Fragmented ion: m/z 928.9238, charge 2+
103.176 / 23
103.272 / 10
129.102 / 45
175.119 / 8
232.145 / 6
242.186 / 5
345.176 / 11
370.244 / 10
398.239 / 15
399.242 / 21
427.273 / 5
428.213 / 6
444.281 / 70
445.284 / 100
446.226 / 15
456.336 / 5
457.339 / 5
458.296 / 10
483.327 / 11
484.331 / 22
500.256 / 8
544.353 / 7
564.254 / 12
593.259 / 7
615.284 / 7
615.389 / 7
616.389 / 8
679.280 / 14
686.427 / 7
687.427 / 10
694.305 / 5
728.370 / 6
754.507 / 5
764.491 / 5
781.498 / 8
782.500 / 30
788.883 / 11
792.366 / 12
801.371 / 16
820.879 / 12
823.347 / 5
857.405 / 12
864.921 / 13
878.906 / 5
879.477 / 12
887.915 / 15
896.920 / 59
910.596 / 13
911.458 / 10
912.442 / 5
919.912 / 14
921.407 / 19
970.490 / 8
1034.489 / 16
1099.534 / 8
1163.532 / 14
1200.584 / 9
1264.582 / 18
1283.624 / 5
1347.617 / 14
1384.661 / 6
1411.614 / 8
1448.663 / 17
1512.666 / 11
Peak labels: 896.920 prec-CH4SO^2 | 921.407 y7 | 1264.582 y10 | 1448.663 y12-CH4SO | 1034.489 y8 | 446.226 b4 | 919.912 prec-H2O^2 | 1163.532 y9 | 1347.617 y11-CH4SO | 679.280 y5 | 564.254 y4 | 857.405 y7-CH4SO | 820.879 y13^2 | 792.366 y6 | 345.176 b3 | 788.883 y13-CH4SO^2 | 1512.666 y12 | 1200.584 y10-CH4SO | 500.256 y4-CH4SO | 970.490 y8-CH4SO | 175.119 y1 | 1099.534 y9-CH4SO | 1411.614 y11 | 615.284 y5-CH4SO | 593.259 b5 | 728.370 y6-CH4SO | 428.213 b4-H2O | 823.347 b7 | 694.305 b6
Possible peptides:
1) TDKTM[Oxidation]TELEIDM[Oxidation]NQR	0.99
PTMs: oxidation on M5 and oxidation on M12
Molecular formula: C73H125N21O31S2
Monoisotopic mass: 1855.8292 Da
Precursor mass error: +2.1 ppm
Intensity explained: 40%
Backbone bonds with an ion: 11 of 14
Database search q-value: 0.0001
Precursor neutral mass: 1855.833 Da

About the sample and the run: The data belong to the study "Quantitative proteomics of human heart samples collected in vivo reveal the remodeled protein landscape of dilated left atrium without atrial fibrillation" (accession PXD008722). The sample was taken from Homo sapiens. The sample: material: right atrium biopsy; clinical group: mitral valve regurgitation; fraction: 9. The protein sample was treated with trypsin for digestion. Fragment spectra were generated by HCD and measured on Q Exactive.